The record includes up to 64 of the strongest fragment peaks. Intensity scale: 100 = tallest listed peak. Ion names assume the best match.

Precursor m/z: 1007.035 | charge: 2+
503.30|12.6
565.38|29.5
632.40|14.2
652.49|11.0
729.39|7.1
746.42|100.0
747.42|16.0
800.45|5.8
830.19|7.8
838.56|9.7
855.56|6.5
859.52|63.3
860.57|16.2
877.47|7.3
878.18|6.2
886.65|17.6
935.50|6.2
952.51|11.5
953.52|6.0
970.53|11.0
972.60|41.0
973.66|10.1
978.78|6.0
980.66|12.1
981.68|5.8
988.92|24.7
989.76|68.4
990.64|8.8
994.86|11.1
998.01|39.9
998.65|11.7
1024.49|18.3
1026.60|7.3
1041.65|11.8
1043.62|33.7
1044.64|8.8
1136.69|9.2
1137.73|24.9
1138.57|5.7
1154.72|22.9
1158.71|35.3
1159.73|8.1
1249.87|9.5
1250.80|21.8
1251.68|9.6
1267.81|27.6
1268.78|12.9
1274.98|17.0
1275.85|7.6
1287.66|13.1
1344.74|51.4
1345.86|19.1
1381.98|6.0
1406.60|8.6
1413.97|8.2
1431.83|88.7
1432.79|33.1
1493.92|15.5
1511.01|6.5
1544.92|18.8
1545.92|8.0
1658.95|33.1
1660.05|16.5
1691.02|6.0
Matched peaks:
y4: 503.30
y5 +E: 632.40
y6 +N: 746.42
y7 +I: 859.52
y8 +L: 972.60
y9 +A: 1043.62
y10 +D: 1158.71
y11 +E: 1287.66
y12 +G: 1344.74
y13 +S: 1431.83
y14 +L: 1544.92
y15 +N: 1658.95
y15^2: 830.19
y16^2 +I: 886.65
b8: 855.56
b9 +D: 970.53
b10 +A: 1041.65
b11 +L: 1154.72
b12 +I: 1267.81
b13 +N: 1381.98
b14 +E: 1511.01
y6-17: 729.39
y9-17: 1026.60
y16-18^2: 877.47
b5-17: 565.38
b6-17: 652.49
b8-17: 838.56
b9-18: 952.51
b10-17: 1024.49
b11-18: 1136.69
b11-17: 1137.73
b12-17: 1250.80
b14-17: 1493.92
p-18^2: 998.01
y6 M+1: 747.42
y7 M+1: 860.57
y8 M+1: 973.66
y9 M+1: 1044.64
b11-17 M+1: 1138.57
y10 M+1: 1159.73
b12-17 M+1: 1251.68
b12 M+1: 1268.78
y12 M+1: 1345.86
y13 M+1: 1432.79
y14 M+1: 1545.92
y15 M+1: 1660.05
Putative IDs:
#1 QLINLSGEDALINETINR	99%
Mods: none | Calculated mass: 2012.0538 Da | Backbone bonds with an ion: 13 of 17 | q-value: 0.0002 | Organism: Clostridioides difficile | Measured neutral mass: 2012.055 Da

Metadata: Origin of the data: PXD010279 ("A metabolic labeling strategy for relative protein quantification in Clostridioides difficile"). The specimen is from Clostridioides difficile 630. The protease used was trypsin. The instrument in this experiment was LTQ Orbitrap Velos; ions were fragmented by CID. Fragment masses are of low resolution, good to about 0.5 m/z.